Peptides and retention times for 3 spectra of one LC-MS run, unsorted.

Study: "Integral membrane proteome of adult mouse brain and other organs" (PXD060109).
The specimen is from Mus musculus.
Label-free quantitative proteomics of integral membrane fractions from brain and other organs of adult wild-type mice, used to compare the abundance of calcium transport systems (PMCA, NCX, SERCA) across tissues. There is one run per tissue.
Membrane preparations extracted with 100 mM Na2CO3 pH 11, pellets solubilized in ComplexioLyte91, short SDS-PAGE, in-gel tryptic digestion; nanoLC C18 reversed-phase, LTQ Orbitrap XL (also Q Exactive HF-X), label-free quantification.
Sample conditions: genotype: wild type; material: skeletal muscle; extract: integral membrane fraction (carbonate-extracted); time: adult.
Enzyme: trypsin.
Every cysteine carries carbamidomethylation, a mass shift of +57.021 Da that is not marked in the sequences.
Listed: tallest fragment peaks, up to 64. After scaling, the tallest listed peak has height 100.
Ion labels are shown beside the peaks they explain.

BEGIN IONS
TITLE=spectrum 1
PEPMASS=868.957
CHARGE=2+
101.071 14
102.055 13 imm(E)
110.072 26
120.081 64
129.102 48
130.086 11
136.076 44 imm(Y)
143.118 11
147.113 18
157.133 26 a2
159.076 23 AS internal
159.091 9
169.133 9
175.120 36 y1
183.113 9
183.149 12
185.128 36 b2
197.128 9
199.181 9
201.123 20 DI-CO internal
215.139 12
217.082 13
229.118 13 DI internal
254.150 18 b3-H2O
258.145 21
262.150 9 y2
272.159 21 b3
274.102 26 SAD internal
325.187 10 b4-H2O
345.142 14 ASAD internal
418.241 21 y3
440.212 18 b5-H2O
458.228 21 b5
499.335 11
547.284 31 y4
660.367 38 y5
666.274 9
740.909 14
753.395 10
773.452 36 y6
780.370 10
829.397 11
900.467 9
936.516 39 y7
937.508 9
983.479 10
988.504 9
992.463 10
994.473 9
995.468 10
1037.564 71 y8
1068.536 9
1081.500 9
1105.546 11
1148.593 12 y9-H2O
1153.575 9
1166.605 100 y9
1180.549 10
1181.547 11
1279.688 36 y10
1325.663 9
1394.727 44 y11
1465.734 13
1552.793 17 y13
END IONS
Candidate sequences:
1. LASADIETYLLEK(+27.99)SR	90%
RT: 126.3 min

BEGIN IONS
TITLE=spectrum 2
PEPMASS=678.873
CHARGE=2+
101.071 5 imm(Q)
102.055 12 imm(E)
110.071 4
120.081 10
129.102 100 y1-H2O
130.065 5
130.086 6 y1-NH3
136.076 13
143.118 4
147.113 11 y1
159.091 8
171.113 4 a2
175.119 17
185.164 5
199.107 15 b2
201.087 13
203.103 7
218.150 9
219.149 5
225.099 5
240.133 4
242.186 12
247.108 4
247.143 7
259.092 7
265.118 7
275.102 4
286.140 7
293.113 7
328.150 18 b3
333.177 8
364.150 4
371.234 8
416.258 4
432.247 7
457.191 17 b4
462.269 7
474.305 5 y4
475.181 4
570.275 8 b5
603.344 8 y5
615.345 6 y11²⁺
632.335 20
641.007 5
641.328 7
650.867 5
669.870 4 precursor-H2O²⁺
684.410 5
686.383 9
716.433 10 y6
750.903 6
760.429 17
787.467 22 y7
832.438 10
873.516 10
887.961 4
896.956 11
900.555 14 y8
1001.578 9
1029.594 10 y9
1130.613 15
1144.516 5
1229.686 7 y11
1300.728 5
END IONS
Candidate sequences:
1. (+27.99)-VAEELALEQAKK	90%
RT: 87.1 min

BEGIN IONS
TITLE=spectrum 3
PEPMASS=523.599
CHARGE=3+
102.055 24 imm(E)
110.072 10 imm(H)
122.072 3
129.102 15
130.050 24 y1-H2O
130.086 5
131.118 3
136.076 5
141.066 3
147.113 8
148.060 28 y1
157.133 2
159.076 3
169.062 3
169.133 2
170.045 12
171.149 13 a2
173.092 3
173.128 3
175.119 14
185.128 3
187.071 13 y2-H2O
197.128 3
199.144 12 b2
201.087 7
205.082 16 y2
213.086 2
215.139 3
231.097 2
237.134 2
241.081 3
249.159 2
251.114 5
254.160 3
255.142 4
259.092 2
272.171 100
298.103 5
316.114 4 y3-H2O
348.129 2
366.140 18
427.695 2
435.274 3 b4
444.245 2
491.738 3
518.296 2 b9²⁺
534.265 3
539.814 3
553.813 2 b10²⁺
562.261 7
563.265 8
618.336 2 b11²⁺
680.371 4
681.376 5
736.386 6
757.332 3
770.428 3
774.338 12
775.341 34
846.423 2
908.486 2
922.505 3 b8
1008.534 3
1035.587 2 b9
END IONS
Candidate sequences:
1. VVVHKETELAEEGE	99%
RT: 45.9 min